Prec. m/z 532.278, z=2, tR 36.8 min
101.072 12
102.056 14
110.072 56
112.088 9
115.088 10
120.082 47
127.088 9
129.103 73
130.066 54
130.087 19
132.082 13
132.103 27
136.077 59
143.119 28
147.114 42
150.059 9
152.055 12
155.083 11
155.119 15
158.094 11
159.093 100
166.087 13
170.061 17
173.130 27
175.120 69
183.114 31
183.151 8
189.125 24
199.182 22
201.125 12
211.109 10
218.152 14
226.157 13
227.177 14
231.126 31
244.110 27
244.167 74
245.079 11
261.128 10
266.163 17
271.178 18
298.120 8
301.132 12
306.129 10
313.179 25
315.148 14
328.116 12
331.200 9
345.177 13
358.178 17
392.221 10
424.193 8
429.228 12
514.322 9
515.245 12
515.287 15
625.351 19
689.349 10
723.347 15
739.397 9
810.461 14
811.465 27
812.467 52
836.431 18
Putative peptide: KHYLM[Oxidation]WGL (70%)
Neutral mass: 1062.541 Da
Interpreted peaks:
101.072 12 ?
102.056 14 ?
110.072 56 H immonium
112.088 9 ?
115.088 10 ?
120.082 47 ?
127.088 9 ?
129.103 73 ?
130.066 54 ?
130.087 19 ?
132.082 13 ?
132.103 27 y1
136.077 59 Y immonium
143.119 28 ?
147.114 42 ?
150.059 9 ?
152.055 12 ?
155.083 11 ?
155.119 15 ?
158.094 11 ?
159.093 100 W immonium
166.087 13 ?
170.061 17 ?
173.130 27 ?
175.120 69 ?
183.114 31 ?
183.151 8 ?
189.125 24 y2
199.182 22 ?
201.125 12 ?
211.109 10 ?
218.152 14 ?
226.157 13 ?
227.177 14 ?
231.126 31 ?
244.110 27 ?
244.167 74 ?
245.079 11 ?
261.128 10 ?
266.163 17 b2
271.178 18 ?
298.120 8 ?
301.132 12 ?
306.129 10 ?
313.179 25 ?
315.148 14 ?
328.116 12 ?
331.200 9 ?
345.177 13 b5^2
358.178 17 ?
392.221 10 ?
424.193 8 internal YLM[Oxidation]
429.228 12 b3
514.322 9 ?
515.245 12 ?
515.287 15 ?
625.351 19 b5-CH4SO
689.349 10 b5
723.347 15 ?
739.397 9 ?
810.461 14 ?
811.465 27 ?
812.467 52 ?
836.431 18 ?

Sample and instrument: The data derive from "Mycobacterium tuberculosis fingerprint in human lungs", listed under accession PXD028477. Species listed for the study: Homo sapiens and Mycobacterium tuberculosis H37Rv. Digestion enzyme: trypsin. MS used: Q Exactive HF-X.